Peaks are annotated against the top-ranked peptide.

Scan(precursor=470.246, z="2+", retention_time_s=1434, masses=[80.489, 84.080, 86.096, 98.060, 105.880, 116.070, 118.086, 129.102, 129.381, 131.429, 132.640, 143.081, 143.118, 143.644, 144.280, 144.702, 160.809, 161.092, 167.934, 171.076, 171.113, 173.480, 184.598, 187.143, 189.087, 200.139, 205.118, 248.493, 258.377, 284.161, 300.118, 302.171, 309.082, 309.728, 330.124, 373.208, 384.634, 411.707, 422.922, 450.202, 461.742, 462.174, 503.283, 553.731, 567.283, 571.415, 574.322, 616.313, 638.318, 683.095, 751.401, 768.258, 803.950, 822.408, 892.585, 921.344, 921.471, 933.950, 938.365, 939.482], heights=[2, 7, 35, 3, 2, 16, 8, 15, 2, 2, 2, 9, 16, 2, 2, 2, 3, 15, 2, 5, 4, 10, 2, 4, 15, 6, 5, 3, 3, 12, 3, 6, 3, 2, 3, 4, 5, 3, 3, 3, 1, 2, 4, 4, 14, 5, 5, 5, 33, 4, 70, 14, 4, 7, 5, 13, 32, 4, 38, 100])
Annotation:
118.09,y(1) +V
205.12,y(2) +S
567.28,y(5) +KM[+15.9949]S
638.32,y(6) +A
751.40,y(7) +L
189.09,b(2) +ST
302.17,b(3) +L
373.21,b(4) +A
822.41,b(8)
411.71,b(8)^2
503.28,y(5)-CH4SO
574.32,y(6)-CH4SO
171.08,b(2)-H2O
284.16,b(3)-H2O
161.09,a(2)
939.48,p
450.20,internal-KM[+15.9949]SS
84.08,immonium K-NH3
86.10,immonium L/I
Top candidate: STLAKM[+15.9949]SSV
Est. probability: 0.99
Runners-up: -
Chemical formula: C38H70N10O15S | Monoisotopic mass: 938.4743 Da | Share of listed intensity explained: 57% | Bonds covered: 5 of 8 | Protein: COMM domain-containing protein 4 (COMMD4, Q9H0A8) | Measured neutral mass: 938.477 Da

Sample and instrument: Biological source: Homo sapiens. Conditions of this sample: run type: fraction series; strain: SK-N-MC expressing HLA-A*02:01; material: cells; health: Ewing sarcoma; treatment: untreated; extract: HLA class I peptides (bb7.2 immunoprecipitation); fraction: 4. No protease step here; the peptides were measured undigested. Measured on Orbitrap Fusion.